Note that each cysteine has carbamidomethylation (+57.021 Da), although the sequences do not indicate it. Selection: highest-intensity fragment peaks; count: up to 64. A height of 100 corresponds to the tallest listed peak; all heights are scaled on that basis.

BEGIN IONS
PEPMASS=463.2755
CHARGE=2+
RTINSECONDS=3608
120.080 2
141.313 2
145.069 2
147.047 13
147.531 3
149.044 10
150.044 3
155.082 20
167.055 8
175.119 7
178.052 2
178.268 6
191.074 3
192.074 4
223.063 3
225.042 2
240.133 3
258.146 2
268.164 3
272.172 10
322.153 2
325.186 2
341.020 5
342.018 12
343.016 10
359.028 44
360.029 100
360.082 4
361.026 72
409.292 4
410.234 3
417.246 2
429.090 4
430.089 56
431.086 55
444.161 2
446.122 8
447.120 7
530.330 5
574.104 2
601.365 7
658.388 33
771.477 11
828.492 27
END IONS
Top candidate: PGIGAILER [high, 99%]
Modifications: none
Chemical formula: C41H72N12O12
Mass error: -3.0 ppm
Matched intensity: 20%
Bonds covered: 7 of 8
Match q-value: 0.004
Protein's organism: Mus musculus
Observed mass: 924.536 Da
Order taken from the database: L7-E8
Labelled peaks: 155.08 b2 | 175.12 y1 | 268.16 b3 | 325.19 b4 | 417.25 y3 | 530.33 y4 | 601.37 y5 | 658.39 y6 | 771.48 y7 | 828.49 y8

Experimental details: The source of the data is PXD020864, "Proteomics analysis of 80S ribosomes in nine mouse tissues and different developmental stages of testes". Sample from Mus musculus. Sample conditions: material: testis; time: 4 weeks postnatal; extract: 80S ribosome (monosome) proteins. The peptides come from proteins digested with trypsin. The instrument in this experiment was Orbitrap Fusion Lumos; ions were fragmented by HCD.